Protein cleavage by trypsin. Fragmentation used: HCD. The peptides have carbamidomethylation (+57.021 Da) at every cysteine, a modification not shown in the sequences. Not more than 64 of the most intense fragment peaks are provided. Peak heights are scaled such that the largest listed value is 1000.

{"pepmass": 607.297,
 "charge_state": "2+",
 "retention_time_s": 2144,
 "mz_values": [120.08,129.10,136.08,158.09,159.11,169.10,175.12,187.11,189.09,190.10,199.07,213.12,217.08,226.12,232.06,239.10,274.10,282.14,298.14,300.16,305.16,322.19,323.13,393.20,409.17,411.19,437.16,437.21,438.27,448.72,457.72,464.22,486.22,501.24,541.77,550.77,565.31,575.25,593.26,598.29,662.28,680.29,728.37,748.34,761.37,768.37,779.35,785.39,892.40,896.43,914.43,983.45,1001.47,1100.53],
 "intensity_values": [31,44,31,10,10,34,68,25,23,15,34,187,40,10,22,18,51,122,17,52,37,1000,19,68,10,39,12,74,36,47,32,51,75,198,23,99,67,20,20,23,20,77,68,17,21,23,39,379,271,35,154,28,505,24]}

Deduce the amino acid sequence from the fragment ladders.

The precursor ion (m/z 607.297, charge 2+) has a neutral mass of 1212.579 Da.

y series read C-terminus first; origin at water plus a proton (19.018):
y1 175.12: +156.10 = R
y2 322.19: +147.07 = F
y3 437.21: +115.02 = D
y4 565.31: +128.10 = K
y5 728.37: +163.06 = Y
y6 785.39: +57.02 = G
y7 914.43: +129.04 = E
y8 1001.47: +87.04 = S
Remainder from the last y ion to MH+: 212.12 = residues left unassigned

Series: b; read from: N-terminus; start: a proton (1.007):
b? 213.12: +212.11 = residues left unassigned
b? 300.16: +87.04 = S
b? 486.22: +186.06 = tentatively W, or A + D, or E + G, order unknown
b? 892.40: +406.18 = residues left unassigned
Remaining mass between the last b ion and MH+ - H2O: 303.18 = tentatively F + R, order unknown

Result: <gap 212.11>SEGYKDFR, incomplete where a mass is shown.

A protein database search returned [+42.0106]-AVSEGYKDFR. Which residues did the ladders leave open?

212.11 = [+42.0106]-AV (calculated 212.116)
Total: 1212.578 Da calculated, 1212.579 Da from the precursor.

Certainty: almost certain, 99%
Annotation:
175.12 y1
322.19 y2
437.21 y3
565.31 y4
728.37 y5
785.39 y6
393.20 y6^2
914.43 y7
457.72 y7^2
1001.47 y8
501.24 y8^2
550.77 y9^2
213.12 b2
300.16 b3
486.22 b5
892.40 b8
158.09 y1-NH3
305.16 y2-NH3
768.37 y6-NH3
896.43 y7-H2O
448.72 y7-H2O^2
983.45 y8-H2O
541.77 y9-H2O^2
282.14 b3-H2O
411.19 b4-H2O
598.29 p-H2O^2
159.11 VS-CO internal
169.10 VS-H2O internal
187.11 VS internal
189.09 SE-CO internal
199.07 SE-H2O internal
217.08 SE internal
274.10 SEG internal
437.16 SEGY internal
464.22 GYKD internal
120.08 immonium F
136.08 immonium Y